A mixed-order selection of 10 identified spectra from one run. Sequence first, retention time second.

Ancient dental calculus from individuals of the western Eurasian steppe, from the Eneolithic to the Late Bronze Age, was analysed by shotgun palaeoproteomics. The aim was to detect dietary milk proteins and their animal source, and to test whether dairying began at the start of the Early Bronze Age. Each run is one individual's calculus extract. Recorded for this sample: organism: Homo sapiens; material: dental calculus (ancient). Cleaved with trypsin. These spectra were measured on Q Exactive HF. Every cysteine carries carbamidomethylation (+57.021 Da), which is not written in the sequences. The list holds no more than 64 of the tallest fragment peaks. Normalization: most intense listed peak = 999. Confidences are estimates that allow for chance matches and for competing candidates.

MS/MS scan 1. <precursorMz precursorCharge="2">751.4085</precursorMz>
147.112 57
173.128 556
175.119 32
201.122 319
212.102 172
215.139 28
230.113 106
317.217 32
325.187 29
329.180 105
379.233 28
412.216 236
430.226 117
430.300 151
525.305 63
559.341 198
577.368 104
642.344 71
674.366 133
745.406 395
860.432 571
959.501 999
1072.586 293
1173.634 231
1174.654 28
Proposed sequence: TVQTIVDADELGIK
Probability: 99%
Fragment assignments:
ion	m/z
y1	147.112
y3	317.217
y4	430.300
y5	559.341
y6	674.366
y7	745.406
y8	860.432
y9	959.501
y10	1072.586
y11	1173.634
b2	201.122
b3	329.180
b4	430.226
y12-H2O++	642.344
b4-H2O	412.216
b5-H2O	525.305
a2	173.128
int. QT-H2O	212.102
int. TI	215.139
int. QT	230.113
tR = 49.4 min

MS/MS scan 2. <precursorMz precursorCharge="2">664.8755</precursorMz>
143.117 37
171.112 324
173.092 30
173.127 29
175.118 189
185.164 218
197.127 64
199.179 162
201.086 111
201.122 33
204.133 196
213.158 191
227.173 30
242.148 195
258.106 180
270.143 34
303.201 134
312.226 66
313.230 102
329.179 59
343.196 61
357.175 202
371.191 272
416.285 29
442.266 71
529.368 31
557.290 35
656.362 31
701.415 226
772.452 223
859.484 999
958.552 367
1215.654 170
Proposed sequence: IGAEVSAGDILVGK
Probability: 99%
Fragment assignments:
ion	m/z
y2	204.133
y3	303.201
y4	416.285
y5	529.368
y7	701.415
y8	772.452
y9	859.484
y10	958.552
y13	1215.654
b2	171.112
b3	242.148
b4	371.191
b6	557.290
a2	143.117
a4	343.196
parent-NH3++	656.362
int. AE-CO	173.092
int. LV-CO	185.164
int. IL-CO	199.179
int. AE	201.086
int. LV	213.158
int. IL	227.173
int. GAE	258.106
int. GAEV	357.175
tR = 49.2 min

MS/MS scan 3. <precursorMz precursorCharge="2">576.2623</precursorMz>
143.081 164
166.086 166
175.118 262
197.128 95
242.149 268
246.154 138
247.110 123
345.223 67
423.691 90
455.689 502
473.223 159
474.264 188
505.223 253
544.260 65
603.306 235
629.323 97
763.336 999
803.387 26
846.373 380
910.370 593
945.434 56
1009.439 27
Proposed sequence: AAVM[+15.9949]CEEVAR
Probability: 99%
Fragment assignments:
ion	m/z
y1	175.118
y2	246.154
y3	345.223
y4	474.264
y5	603.306
y6	763.336
y7	910.370
y7++	455.689
y8	1009.439
y8++	505.223
b2	143.081
b3	242.149
y7-CH4SO	846.373
y7-CH4SO++	423.691
y8-CH4SO++	473.223
parent-CH4SO++	544.260
int. VM[+15.9949]	247.110
tR = 15.9 min

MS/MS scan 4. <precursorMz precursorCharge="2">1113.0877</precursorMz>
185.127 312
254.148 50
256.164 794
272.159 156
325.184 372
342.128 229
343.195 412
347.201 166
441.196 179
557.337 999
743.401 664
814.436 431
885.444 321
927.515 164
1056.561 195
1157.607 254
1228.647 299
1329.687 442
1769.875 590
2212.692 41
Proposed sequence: LAALSPEDVTATELAGEPITAR
Probability: 90%
Could also be: LAASLPEDVTATELAGEPITAR 5%
Fragment assignments for the leading candidate:
ion	m/z
y3	347.201
y5	557.337
y7	743.401
y8	814.436
y9	927.515
y10	1056.561
y11	1157.607
y12	1228.647
y13	1329.687
y17	1769.875
y17++	885.444
b2	185.127
b3	256.164
int. ALS-H2O	254.148
int. ALS	272.159
int. PED	342.128
int. AALS	343.195
int. PEDV	441.196
tR = 62.4 min

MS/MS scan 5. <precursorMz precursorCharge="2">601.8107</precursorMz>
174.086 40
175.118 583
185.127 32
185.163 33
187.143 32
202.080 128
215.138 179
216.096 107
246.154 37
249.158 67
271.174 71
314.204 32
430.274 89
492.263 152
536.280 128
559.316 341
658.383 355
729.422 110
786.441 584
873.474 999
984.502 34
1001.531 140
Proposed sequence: NSQSGAVEALAR
Probability: 99%
Fragment assignments:
ion	m/z
y1	175.118
y2	246.154
y4	430.274
y5	559.316
y6	658.383
y7	729.422
y8	786.441
y9	873.474
y10	1001.531
b2	202.080
y10-NH3	984.502
y10-H2O++	492.263
a2	174.086
int. AL	185.127
int. SQ	216.096
tR = 24.6 min

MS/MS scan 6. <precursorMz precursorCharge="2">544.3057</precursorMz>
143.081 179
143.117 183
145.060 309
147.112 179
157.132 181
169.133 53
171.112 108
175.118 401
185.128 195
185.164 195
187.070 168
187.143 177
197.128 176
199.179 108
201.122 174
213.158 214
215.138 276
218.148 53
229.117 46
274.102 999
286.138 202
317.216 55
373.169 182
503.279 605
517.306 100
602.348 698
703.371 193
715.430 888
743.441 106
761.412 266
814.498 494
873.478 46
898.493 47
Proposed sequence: SGEVLVGEVAK
Probability: 99%
Fragment assignments:
ion	m/z
y1	147.112
y2	218.148
y3	317.216
y5	503.279
y6	602.348
y7	715.430
y8	814.498
b2	145.060
b3	274.102
b4	373.169
y2-NH3	201.122
int. VA-CO	143.117
int. VA	171.112
int. VL-CO	185.164
int. GE	187.070
int. VL	213.158
int. EV	229.117
int. GEV	286.138
tR = 31.3 min

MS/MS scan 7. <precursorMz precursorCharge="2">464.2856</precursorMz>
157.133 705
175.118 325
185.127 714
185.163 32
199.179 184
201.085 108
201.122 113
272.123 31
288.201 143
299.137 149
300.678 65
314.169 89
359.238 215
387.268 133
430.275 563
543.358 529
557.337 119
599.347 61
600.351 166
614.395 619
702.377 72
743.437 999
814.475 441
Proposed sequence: LAEALAALR
Probability: 99%
Fragment assignments:
ion	m/z
y1	175.118
y2	288.201
y3	359.238
y4	430.275
y5	543.358
y6	614.395
y7	743.437
y8	814.475
b2	185.127
b3	314.169
a2	157.133
int. AE	201.085
int. AEA	272.123
tR = 43.7 min

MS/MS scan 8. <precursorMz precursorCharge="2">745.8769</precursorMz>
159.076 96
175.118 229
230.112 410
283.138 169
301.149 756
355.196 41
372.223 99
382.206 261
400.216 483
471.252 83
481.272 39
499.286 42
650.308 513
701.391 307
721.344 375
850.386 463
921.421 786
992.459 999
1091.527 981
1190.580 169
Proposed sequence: SAAAVVAAEAGTESTR
Probability: 99%
Fragment assignments:
ion	m/z
y1	175.118
y6	650.308
y7	721.344
y8	850.386
y9	921.421
y10	992.459
y11	1091.527
b2	159.076
b3	230.112
b4	301.149
b5	400.216
b6	499.286
b4-H2O	283.138
b5-H2O	382.206
b6-H2O	481.272
a5	372.223
tR = 27.5 min

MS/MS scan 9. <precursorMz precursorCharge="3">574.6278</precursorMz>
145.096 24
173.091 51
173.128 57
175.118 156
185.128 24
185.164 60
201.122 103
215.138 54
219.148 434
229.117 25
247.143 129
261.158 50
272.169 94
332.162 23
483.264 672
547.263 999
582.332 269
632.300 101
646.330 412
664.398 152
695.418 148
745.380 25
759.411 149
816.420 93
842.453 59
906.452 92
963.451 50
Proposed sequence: VFDGVNLAM[+15.9949]LVGAM[+15.9949]PR
Probability: 99%
Fragment assignments:
ion	m/z
y1	175.118
y2	272.169
y5	547.263
y6	646.330
y7	759.411
y8	906.452
b2	247.143
b6	632.300
b7	745.380
b8	816.420
b9	963.451
y5-CH4SO	483.264
y6-CH4SO	582.332
y7-CH4SO	695.418
y8-CH4SO	842.453
a2	219.148
int. LA	185.128
int. LAM[+15.9949]	332.162
tR = 66.2 min

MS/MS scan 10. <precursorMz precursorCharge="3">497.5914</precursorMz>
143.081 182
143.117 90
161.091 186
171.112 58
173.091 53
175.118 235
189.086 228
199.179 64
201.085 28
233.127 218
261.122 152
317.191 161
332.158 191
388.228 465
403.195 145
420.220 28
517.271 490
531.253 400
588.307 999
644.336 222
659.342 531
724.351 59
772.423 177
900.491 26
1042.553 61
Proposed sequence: STPYAAQLAAEAAAR
Probability: 99%
Fragment assignments:
ion	m/z
y1	175.118
y3	317.191
y4	388.228
y5	517.271
y6	588.307
y7	659.342
y8	772.423
y9	900.491
y11	1042.553
b2	189.086
a2	161.091
int. AA	143.081
int. AE-CO	173.091
int. AE	201.085
int. PY-CO	233.127
int. PY	261.122
int. PYA	332.158
int. PYAA	403.195
int. PYAAQ	531.253
int. PYAAQL	644.336
tR = 45.0 min